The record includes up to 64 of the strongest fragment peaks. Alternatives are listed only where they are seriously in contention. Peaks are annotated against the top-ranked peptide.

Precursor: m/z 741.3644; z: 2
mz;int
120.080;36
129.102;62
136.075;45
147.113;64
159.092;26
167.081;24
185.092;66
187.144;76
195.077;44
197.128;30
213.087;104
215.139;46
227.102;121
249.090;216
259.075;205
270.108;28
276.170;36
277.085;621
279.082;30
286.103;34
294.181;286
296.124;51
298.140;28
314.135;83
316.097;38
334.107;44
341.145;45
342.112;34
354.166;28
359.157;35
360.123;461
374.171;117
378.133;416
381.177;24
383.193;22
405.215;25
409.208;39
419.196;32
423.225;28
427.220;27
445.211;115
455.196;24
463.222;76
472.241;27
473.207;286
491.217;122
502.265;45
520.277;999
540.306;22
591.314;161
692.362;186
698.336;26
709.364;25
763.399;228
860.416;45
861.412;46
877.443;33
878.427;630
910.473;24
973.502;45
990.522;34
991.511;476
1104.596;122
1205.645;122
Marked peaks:
147.113  y1
294.181  y2
423.225  y3
520.277  y4
591.314  y5
692.362  y6
763.399  y7
878.427  y8
991.511  y9
1104.596  y10
1205.645  y11
277.085  b2
378.133  b3
491.217  b4
129.102  y1-H2O
276.170  y2-H2O
405.215  y3-H2O
502.265  y4-H2O
860.416  y8-H2O
973.502  y9-H2O
213.087  b2-CH4SO
259.075  b2-H2O
314.135  b3-CH4SO
360.123  b3-H2O
427.220  b4-CH4SO
473.207  b4-H2O
540.306  b5-CH4SO
249.090  a2
463.222  a4
709.364  precursor-CH4SO(2+)
187.144  internal TI-CO
197.128  internal TI-H2O
215.139  internal TI
227.102  internal PE
298.140  internal APE
359.157  internal N(deam)ATA
374.171  internal PEF
445.211  internal APEF
120.080  imm(F)
861.412  y8-H2O isotope
What it could be:
#1 M(ox)ETIIN(deam)ATAPEFK (confidence 99%)
Elemental formula: C65H104N14O23S | Monoisotopic mass: 1480.7119 Da | Intensity explained: 89% | Cleavages seen: 11 of 12 | Organism: Prevotella intermedia | Observed mass: 1480.714 Da | Order not shown by the fragments: M1-E2

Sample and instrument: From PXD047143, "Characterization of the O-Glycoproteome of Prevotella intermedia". The sample analysed here came from Prevotella intermedia ATCC 25611 = DSM 20706. Conditions of this sample: strain: ATCC 25611. The proteins underwent trypsin digestion. Acquisition instrument: Orbitrap Fusion Lumos.